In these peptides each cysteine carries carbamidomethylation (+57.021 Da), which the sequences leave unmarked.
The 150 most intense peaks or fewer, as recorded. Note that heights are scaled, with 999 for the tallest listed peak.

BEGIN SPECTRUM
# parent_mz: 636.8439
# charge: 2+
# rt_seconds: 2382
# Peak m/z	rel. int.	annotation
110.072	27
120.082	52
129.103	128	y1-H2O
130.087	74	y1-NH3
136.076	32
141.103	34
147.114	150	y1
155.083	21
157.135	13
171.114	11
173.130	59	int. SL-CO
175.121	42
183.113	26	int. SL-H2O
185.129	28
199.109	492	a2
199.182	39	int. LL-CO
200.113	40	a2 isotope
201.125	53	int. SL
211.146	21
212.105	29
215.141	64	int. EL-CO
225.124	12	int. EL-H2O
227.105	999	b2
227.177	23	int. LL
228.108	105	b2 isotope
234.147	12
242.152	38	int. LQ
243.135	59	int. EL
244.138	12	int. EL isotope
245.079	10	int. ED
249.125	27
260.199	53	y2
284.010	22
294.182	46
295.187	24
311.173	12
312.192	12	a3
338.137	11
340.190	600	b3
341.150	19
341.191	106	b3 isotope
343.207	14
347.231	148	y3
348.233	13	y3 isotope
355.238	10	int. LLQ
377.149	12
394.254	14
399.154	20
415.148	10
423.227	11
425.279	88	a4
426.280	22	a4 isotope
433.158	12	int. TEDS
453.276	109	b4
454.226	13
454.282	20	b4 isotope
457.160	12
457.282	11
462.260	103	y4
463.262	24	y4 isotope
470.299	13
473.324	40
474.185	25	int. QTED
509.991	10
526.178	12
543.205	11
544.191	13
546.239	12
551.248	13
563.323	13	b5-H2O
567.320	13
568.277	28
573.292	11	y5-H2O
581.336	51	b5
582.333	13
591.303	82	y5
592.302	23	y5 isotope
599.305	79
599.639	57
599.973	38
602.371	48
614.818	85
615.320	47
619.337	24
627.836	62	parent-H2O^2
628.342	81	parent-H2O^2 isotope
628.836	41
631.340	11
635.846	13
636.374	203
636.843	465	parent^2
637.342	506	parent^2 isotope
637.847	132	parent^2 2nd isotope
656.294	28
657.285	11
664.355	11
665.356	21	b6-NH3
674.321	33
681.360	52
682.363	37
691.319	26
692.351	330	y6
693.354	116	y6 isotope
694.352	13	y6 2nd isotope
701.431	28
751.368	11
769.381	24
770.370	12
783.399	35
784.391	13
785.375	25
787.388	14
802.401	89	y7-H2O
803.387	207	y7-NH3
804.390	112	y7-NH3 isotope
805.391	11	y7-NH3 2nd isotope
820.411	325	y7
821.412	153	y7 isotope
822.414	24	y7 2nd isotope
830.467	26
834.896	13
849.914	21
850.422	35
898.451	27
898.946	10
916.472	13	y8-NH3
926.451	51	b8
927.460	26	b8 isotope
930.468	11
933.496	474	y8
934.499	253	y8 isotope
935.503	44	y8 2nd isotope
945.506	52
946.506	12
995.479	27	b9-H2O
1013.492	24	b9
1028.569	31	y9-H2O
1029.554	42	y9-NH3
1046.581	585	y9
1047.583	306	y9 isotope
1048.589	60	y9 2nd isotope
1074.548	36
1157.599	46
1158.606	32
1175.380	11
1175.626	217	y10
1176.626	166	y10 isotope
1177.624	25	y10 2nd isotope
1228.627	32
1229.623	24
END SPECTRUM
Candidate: PELLQTEDSLK
Match probability: 0.99
PTMs: none; Formula: C55H93N13O21; Calculated mass: 1271.6609 Da; Share of listed intensity explained: 80%

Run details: Species of origin: Homo sapiens. Precursors were fragmented using HCD.